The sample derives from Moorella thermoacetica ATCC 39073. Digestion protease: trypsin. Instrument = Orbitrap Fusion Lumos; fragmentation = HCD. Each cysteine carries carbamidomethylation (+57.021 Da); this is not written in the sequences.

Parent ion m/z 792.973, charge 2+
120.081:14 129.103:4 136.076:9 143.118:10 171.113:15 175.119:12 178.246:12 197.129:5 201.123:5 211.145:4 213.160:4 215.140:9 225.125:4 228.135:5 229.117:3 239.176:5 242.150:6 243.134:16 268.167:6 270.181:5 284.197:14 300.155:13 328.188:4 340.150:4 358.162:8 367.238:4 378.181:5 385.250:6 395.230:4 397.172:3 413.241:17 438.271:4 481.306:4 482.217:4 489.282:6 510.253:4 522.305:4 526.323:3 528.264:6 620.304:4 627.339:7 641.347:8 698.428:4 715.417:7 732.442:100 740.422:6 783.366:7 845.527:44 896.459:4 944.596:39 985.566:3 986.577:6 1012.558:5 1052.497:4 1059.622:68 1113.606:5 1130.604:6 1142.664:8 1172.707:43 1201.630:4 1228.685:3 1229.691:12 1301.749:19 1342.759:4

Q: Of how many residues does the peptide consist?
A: Residues: 14.

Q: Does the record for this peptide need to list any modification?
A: No, there is none to report.

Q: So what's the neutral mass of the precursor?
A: 1583.931 Da [(m/z − 1.00728) × 2].

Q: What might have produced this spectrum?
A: LGLELDVIPLSLFR, confident

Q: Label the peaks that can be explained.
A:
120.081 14 F immonium
129.103 4 ?
136.076 9 ?
143.118 10 a2
171.113 15 b2
175.119 12 y1
178.246 12 ?
197.129 5 ?
201.123 5 internal-LS
211.145 4 internal-IP
213.160 4 internal-VI
215.140 9 internal-LE-CO
225.125 4 internal-LE-H2O
228.135 5 ?
229.117 3 internal-LD
239.176 5 ?
242.150 6 ?
243.134 16 internal-LE
268.167 6 ?
270.181 5 ?
284.197 14 b3
300.155 13 internal-GLE
328.188 4 internal-LDV
340.150 4 internal-ELD-H2O
358.162 8 internal-ELD
367.238 4 ?
378.181 5 ?
385.250 6 ?
395.230 4 b4-H2O
397.172 3 ?
413.241 17 b4
438.271 4 ?
481.306 4 ?
482.217 4 ?
489.282 6 ?
510.253 4 ?
522.305 4 y4
526.323 3 b5
528.264 6 ?
620.304 4 ?
627.339 7 ?
641.347 8 b6
698.428 4 ?
715.417 7 y6-NH3
732.442 100 y6
740.422 6 b7
783.366 7 ?
845.527 44 y7
896.459 4 ?
944.596 39 y8
985.566 3 ?
986.577 6 ?
1012.558 5 ?
1052.497 4 ?
1059.622 68 y9
1113.606 5 ?
1130.604 6 ?
1142.664 8 ?
1172.707 43 y10
1201.630 4 ?
1228.685 3 ?
1229.691 12 ?
1301.749 19 y11
1342.759 4 ?

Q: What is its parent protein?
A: Peptidase M24 (Moth_1813, Q2RHH6), residues 99 to 112; number of other genes with the same peptide: 2.

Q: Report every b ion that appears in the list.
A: b2, b3, b4, b5, b6 and b7.

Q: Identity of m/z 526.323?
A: m/z 526.323 is b5: the first 5 residues (LGLEL), charge 1+.